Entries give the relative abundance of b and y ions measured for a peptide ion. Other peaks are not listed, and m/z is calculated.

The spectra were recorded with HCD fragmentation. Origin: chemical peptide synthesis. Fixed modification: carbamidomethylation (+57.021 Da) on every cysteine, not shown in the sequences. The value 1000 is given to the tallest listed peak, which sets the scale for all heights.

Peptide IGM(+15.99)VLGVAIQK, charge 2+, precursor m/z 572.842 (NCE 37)
147.113   188 [y(1)]
171.113   393 [b(2)]
275.171   613 [y(2)]
318.148   839 [b(3)]
388.255   347 [y(3)]
417.217   242 [b(4)]
459.293   522 [y(4)]
487.789   24 [y(9)++]
558.361   139 [y(5)]
587.322   35 [b(6)]
615.382   1000 [y(6)]
686.391   34 [b(7)]
728.466   912 [y(7)]
757.428   33 [b(8)]
827.535   462 [y(8)]
1031.592   183 [y(10)]

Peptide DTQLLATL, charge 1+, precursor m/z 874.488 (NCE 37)
132.102   19 [y(1)]
217.082   268 [b(2)]
233.150   75 [y(2)]
304.187   12 [y(3)]
345.140   1000 [b(3)]
458.225   437 [b(4)]
571.309   31 [b(5)]
642.346   8 [b(6)]

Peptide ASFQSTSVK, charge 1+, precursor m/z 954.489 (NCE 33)
147.113   263 [y(1)]
159.076   53 [b(2)]
246.181   201 [y(2)]
306.145   147 [b(3)]
333.213   658 [y(3)]
434.203   452 [b(4)]
434.261   723 [y(4)]
521.293   1000 [y(5)]
622.283   91 [b(6)]
649.352   309 [y(6)]
709.315   84 [b(7)]
796.420   305 [y(7)]
808.384   47 [b(8)]
883.452   115 [y(8)]

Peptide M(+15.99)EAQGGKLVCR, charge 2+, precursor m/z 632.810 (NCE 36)
175.119   549 [y(1)]
277.085   471 [b(2)]
335.150   174 [y(2)]
348.122   594 [b(3)]
434.218   399 [y(3)]
547.302   228 [y(4)]
789.440   1000 [y(7)]
917.499   427 [y(8)]
988.536   342 [y(9)]

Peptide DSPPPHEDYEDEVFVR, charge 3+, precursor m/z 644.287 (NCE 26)
175.119   59 [y(1)]
203.066   174 [b(2)]
260.666   15 [y(4)++]
274.187   42 [y(2)]
382.701   17 [y(6)++]
421.256   284 [y(3)]
520.324   208 [y(4)]
649.367   114 [y(5)]
719.318   64 [y(11)++]
764.394   269 [y(6)]
767.844   162 [y(12)++]
816.370   824 [y(13)++]
864.897   1000 [y(14)++]
893.436   72 [y(7)]
1056.500   34 [y(8)]

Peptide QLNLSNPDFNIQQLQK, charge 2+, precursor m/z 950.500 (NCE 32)
147.113   95 [y(1)]
242.150   596 [b(2)]
275.171   118 [y(2)]
356.193   574 [b(3)]
388.255   214 [y(3)]
469.277   141 [b(4)]
516.314   250 [y(4)]
556.309   58 [b(5)]
615.828   76 [y(10)++]
644.373   342 [y(5)]
670.352   45 [b(6)]
757.457   171 [y(6)]
871.500   180 [y(7)]
1018.568   243 [y(8)]
1029.500   10 [b(9)]
1133.595   81 [y(9)]
1143.543   22 [b(10)]
1230.648   1000 [y(10)]
1344.691   203 [y(11)]
1431.723   264 [y(12)]
1544.807   55 [y(13)]
1658.850   41 [y(14)]

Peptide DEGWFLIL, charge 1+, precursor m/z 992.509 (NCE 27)
245.077   132 [b(2)]
245.186   260 [y(2)]
302.098   470 [b(3)]
488.178   822 [b(4)]
635.246   987 [b(5)]
748.330   1000 [b(6)]
861.414   263 [b(7)]

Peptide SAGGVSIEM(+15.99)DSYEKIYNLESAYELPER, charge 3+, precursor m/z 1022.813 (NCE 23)
159.076   67 [b(2)]
175.119   103 [y(1)]
216.098   47 [b(3)]
273.119   314 [b(4)]
372.188   567 [b(5)]
401.214   712 [y(3)]
459.220   117 [b(6)]
514.298   382 [y(4)]
572.304   120 [b(7)]
643.341   282 [y(5)]
701.346   65 [b(8)]
742.357   112 [y(12)++]
792.367   209 [b(15)++]
806.404   505 [y(6)]
848.382   62 [b(9)]
862.946   87 [y(14)++]
873.898   160 [b(16)++]
877.441   312 [y(7)]
927.468   89 [y(15)++]
930.920   120 [b(17)++]
964.473   802 [y(8)]
987.462   274 [b(18)++]
1051.983   232 [b(19)++]
1052.515   264 [y(17)++]
1093.516   517 [y(9)]
1095.499   142 [b(20)++]
1110.029   128 [y(18)++]
1131.018   74 [b(21)++]
1183.547   197 [y(19)++]
1206.600   233 [y(10)]
1212.549   126 [b(22)++]
1248.068   571 [y(20)++]
1277.071   66 [b(23)++]
1304.610   352 [y(21)++]
1320.643   358 [y(11)]
1333.613   120 [b(24)++]
1342.547   103 [b(13)]
1348.126   1000 [y(22)++]
1397.660   86 [y(23)++]
1454.682   113 [y(25)++]
1483.706   226 [y(12)]

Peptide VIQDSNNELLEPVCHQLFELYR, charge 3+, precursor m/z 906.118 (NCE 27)
175.119   55 [y(1)]
213.160   327 [b(2)]
341.218   131 [b(3)]
451.266   65 [y(3)]
456.245   36 [b(4)]
553.293   32 [y(8)++]
633.308   136 [y(9)++]
727.377   141 [y(5)]
731.369   1000 [y(11)++]
771.363   121 [b(7)]
795.890   310 [y(12)++]
840.461   168 [y(6)]
852.432   396 [y(13)++]
900.406   61 [b(8)]
908.974   473 [y(14)++]
968.520   49 [y(7)]
973.496   173 [y(15)++]
1030.517   233 [y(16)++]
1087.539   217 [y(17)++]
1105.579   120 [y(8)]
1131.055   515 [y(18)++]
1188.568   919 [y(19)++]
1252.597   598 [y(20)++]
1265.609   155 [y(9)]
1461.731   444 [y(11)]
1590.773   48 [y(12)]
1703.857   39 [y(13)]

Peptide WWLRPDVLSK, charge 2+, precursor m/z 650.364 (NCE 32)
147.113   426 [y(1)]
234.145   1000 [y(2)]
347.229   179 [y(3)]
373.166   133 [b(2)]
427.719   60 [b(6)++]
446.297   226 [y(4)]
464.285   15 [y(8)++]
477.253   112 [b(7)++]
486.250   18 [b(3)]
533.795   41 [b(8)++]
557.324   93 [y(9)++]
577.311   52 [b(9)++]
642.351   291 [b(4)]
658.377   109 [y(6)]
814.478   89 [y(7)]
854.431   689 [b(6)]
927.562   300 [y(8)]
953.499   580 [b(7)]
1066.583   590 [b(8)]
1113.641   147 [y(9)]
1153.615   255 [b(9)]